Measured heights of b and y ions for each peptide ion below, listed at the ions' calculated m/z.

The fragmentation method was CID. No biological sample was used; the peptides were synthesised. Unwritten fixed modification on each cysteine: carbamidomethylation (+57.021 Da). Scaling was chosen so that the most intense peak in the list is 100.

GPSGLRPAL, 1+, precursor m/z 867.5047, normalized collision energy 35
299.135 <1> <b4>
300.192 <3> <y3>
412.219 <9> <b5>
456.293 <4> <y4>
568.320 <100> <b6>
569.377 <6> <y5>
626.398 <8> <y6>
665.373 <3> <b7>
713.430 <11> <y7>
736.410 <24> <b8>
810.483 <3> <y8>

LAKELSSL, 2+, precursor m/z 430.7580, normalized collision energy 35
132.102 <11> <y1>
185.128 <28> <b2>
219.134 <22> <y2>
306.166 <25> <y3>
313.223 <6> <b3>
365.211 <15> <b7++>
374.216 <5> <y7++>
419.250 <5> <y4>
442.266 <3> <b4>
548.293 <7> <y5>
555.350 <40> <b5>
642.382 <27> <b6>
676.388 <100> <y6>
729.414 <46> <b7>
747.425 <28> <y7>

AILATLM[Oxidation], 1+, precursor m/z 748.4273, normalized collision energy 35
279.137 <14> <y2>
298.213 <7> <b3>
369.250 <5> <b4>
380.185 <29> <y3>
451.222 <38> <y4>
470.297 <74> <b5>
564.306 <60> <y5>
583.381 <100> <b6>
677.390 <1> <y6>

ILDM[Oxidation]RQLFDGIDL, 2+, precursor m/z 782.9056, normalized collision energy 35
247.129 <5> <y2>
342.202 <2> <b3>
360.213 <2> <y3>
387.202 <2> <b6++>
417.234 <4> <y4>
489.238 <1> <b4>
532.261 <11> <y5>
538.790 <1> <y9++>
574.792 <11> <b9++>
603.303 <52> <b10++>
612.308 <2> <y10++>
659.845 <70> <b11++>
669.822 <2> <y11++>
679.330 <20> <y6>
717.358 <100> <b12++>
726.364 <8> <y12++>
773.397 <12> <b6>
792.414 <2> <y7>
886.482 <27> <b7>
920.472 <3> <y8>
1033.550 <35> <b8>
1076.573 <1> <y9>
1148.577 <19> <b9>
1205.598 <9> <b10>
1223.609 <4> <y10>
1318.682 <9> <b11>
1338.636 <3> <y11>

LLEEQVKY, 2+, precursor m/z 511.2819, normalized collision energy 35
182.081 <30> <y1>
227.175 <41> <b2>
310.176 <30> <y2>
356.218 <8> <b3>
398.198 <6> <y6++>
409.245 <4> <y3>
420.745 <11> <b7++>
454.740 <5> <y7++>
485.261 <5> <b4>
537.303 <7> <y4>
613.319 <5> <b5>
666.346 <16> <y5>
712.388 <40> <b6>
795.388 <100> <y6>
840.483 <37> <b7>
908.472 <6> <y7>